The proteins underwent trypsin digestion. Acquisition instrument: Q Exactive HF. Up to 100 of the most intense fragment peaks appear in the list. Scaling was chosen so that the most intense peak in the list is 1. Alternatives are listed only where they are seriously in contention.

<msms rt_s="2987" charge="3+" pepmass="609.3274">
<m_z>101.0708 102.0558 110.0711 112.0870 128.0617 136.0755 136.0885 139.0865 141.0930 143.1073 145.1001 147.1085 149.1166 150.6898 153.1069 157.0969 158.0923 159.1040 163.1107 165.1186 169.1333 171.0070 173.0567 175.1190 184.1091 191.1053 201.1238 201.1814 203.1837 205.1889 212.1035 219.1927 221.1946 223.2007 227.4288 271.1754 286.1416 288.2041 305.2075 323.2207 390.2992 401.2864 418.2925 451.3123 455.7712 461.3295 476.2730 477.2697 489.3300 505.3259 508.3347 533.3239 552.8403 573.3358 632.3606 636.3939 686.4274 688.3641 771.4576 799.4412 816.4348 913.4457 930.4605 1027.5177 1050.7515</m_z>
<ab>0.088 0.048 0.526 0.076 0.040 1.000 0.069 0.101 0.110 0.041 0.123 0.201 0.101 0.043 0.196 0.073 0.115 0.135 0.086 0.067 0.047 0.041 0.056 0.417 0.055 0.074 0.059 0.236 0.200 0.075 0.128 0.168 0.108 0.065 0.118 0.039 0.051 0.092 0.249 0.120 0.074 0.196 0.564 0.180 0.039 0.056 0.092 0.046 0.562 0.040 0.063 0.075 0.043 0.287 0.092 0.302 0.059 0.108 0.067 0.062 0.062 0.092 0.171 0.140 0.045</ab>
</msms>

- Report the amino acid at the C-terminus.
  R, that is, arginine.

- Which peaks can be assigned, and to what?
  101.0708 immonium Q; 112.0870 immonium R-NH3; 136.0755 immonium Y; 158.0923 y1-NH3; 173.0567 int DG; 175.1190 y1; 184.1091 int PN-CO; 212.1035 int PN; 271.1754 y2-NH3; 286.1416 int GDI; 288.2041 y2; 390.2992 a1; 401.2864 y3; 418.2925 b1; 489.3300 b2; 573.3358 y5; 636.3939 b3; 688.3641 y6; 816.4348 y7; 913.4457 y8-NH3; 930.4605 y8; 1027.5177 y9

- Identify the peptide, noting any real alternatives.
  1. (itraq8)-LAFYPNQDGDILR (confidence 0.99)

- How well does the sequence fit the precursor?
  By calculation the m/z is 609.3298, which means an error of -4.0 ppm.

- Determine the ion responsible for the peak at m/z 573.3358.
  m/z 573.3358 is identified as y5, representing the last 5 residues (GDILR), charge 1+.

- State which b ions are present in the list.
  b1, b2 and b3.

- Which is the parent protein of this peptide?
  GTPase-activating protein and VPS9 domain-containing protein 1 (GAPVD1, A0A452DTY5), residues 1311 to 1323 (not unique: other genes encoding it, 2).